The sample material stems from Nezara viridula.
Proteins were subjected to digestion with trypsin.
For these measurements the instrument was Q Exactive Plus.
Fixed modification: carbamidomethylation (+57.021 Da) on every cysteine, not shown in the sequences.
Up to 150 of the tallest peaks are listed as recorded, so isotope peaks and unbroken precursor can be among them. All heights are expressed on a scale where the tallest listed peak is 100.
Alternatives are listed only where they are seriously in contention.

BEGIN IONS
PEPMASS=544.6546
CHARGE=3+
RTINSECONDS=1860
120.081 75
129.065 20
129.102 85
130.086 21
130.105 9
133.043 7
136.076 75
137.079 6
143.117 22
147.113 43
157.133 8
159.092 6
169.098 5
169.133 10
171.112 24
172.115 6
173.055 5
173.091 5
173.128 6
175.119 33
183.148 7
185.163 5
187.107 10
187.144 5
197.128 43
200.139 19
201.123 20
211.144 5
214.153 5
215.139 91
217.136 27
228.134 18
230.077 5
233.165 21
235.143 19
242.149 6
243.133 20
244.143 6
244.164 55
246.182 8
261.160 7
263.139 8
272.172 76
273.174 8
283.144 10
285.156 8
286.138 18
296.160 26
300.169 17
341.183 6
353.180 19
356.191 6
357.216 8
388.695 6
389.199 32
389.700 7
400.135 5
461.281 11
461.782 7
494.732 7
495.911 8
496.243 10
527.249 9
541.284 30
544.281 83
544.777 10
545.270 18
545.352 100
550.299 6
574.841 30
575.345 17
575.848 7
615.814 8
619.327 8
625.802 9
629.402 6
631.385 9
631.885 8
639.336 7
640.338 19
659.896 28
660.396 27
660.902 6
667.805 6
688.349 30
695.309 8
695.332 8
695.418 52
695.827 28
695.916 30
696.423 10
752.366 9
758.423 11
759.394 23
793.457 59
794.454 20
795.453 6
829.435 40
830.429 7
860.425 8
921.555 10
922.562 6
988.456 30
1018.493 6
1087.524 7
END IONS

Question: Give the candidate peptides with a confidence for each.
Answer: EIAGLNIKPNQPLPK
ID confidence: almost certain

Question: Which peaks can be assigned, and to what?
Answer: 129.102 = y1-H2O, 130.086 = y1-NH3, 130.105 = y1-H2O isotope, 147.113 = y1, 215.139 = a2, 242.149 = internal IAG, 243.133 = b2, 244.164 = y2, 285.156 = internal GLN, 296.160 = b3-H2O, 353.180 = b4-H2O, 356.191 = internal AGLN, 461.281 = y8++, 461.782 = y8++ isotope, 550.299 = internal PNQPL, 574.841 = y10++, 575.345 = y10++ isotope, 575.848 = y10++ 2nd isotope, 631.385 = y11++, 631.885 = y11++ isotope, 659.896 = y12++, 660.396 = y12++ isotope, 660.902 = y12++ 2nd isotope, 695.418 = y13++, 695.916 = y13++ isotope, 696.423 = y13++ 2nd isotope, 793.457 = y7, 794.454 = y7 isotope, 795.453 = y7 2nd isotope, 921.555 = y8, 922.562 = y8 isotope

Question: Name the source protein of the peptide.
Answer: UDP-glucuronosyltransferase (NEZAVI_LOCUS904, A0A9P0GVK9), residues 132 to 146.

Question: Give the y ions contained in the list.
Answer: y1, y2, y7, y8, y10, y11, y12 and y13.

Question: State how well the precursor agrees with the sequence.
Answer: Compared with the calculated m/z (544.6542), the error amounts to +0.8 ppm.